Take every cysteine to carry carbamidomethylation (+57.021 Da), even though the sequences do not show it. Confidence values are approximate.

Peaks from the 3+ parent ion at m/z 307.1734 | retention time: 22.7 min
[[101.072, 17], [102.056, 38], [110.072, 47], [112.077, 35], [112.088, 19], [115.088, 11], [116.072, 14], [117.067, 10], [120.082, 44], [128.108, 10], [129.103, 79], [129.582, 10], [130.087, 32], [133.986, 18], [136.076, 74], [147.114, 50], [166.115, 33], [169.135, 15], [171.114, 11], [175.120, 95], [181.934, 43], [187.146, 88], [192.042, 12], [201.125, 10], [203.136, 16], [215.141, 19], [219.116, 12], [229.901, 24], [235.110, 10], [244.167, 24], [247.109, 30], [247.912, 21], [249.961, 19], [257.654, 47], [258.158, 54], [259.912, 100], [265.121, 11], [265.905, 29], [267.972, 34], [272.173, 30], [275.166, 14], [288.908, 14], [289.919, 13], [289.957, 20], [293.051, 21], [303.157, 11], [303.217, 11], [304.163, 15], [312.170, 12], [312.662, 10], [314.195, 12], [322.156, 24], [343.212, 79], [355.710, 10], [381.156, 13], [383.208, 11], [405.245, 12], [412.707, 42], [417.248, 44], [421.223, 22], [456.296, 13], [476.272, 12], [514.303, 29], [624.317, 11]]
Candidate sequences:
- PVVHDGAPK (weak, 55%)
Peak identities: 110.072 immonium H; 129.103 y1-H2O; 130.087 y1-NH3; 147.114 y1; 169.135 a2; 244.167 y2; 303.157 b6^2+; 312.662 y6^2+; 624.317 y6

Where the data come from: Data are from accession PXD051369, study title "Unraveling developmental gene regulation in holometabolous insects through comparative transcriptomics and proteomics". In terms of species, the sample is from Bombyx mori. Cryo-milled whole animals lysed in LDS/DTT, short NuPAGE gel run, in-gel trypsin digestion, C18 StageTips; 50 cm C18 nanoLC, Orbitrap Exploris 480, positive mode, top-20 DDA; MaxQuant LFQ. The sample: material: whole animal; time: egg, freshly laid (white); stage: egg. The digest was prepared with trypsin. Instrument: Orbitrap Exploris 480 (fragmentation by HCD).